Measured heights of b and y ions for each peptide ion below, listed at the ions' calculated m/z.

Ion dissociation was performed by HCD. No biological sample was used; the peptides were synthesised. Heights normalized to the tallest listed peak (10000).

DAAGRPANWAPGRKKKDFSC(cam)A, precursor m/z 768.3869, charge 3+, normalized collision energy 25
250.086	4168 "y2+"
337.118	2740 "y3+"
470.225	2204 "b9++"
471.231	1451 "b5+"
484.186	1948 "y4+"
505.744	1601 "b10++"
647.340	5044 "y11++"
753.364	4991 "b8+"
788.926	3031 "b15++"
852.974	5941 "b16++"
910.487	10000 "b17++"
916.965	5179 "y16++"
984.022	3301 "b18++"
1027.538	3169 "b19++"
1293.673	2098 "y11+"

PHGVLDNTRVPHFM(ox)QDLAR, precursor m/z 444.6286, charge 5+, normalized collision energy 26
175.119	1930 "y1+"
235.119	4895 "b2+"
246.156	9971 "y2+"
252.650	396 "b5++"
292.140	2401 "b3+"
310.164	889 "b6++"
359.240	4932 "y3+"
391.209	6470 "b4+"
441.902	651 "b12+++"
448.718	1005 "y7++"
462.575	416 "y11+++"
474.267	2142 "y4+"
490.925	429 "b13+++"
496.258	510 "y12+++"
504.293	970 "b5+"
534.272	3157 "y13+++"
539.937	2908 "b14+++"
545.294	1088 "b10++"
565.774	622 "y9++"
572.614	10000 "y14+++"
582.623	1506 "b15+++"
602.326	875 "y5+"
610.309	4070 "y15+++"
619.320	759 "b6+"
620.965	3384 "b16+++"
662.339	1002 "y17+++"
662.349	1002 "b12++"

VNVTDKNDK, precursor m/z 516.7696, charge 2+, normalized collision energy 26
147.113	8701 "y1+"
386.203	1809 "b7++"
443.717	825 "b8++"
771.400	2341 "b7+"
886.427	10000 "b8+"

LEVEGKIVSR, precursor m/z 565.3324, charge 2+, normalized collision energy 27
175.119	568 "y1+"
243.134	5752 "b2+"
262.151	709 "y2+"
330.214	531 "y6++"
342.202	1346 "b3+"
361.219	897 "y3+"
394.735	799 "y7++"
444.269	10000 "y8++"
471.245	845 "b4+"
474.303	1875 "y4+"
508.790	3330 "y9++"
602.398	804 "y5+"
656.361	259 "b6+"
659.420	3867 "y6+"
769.445	308 "b7+"
788.462	4226 "y7+"
868.514	438 "b8+"
887.531	4360 "y8+"
1016.573	235 "y9+"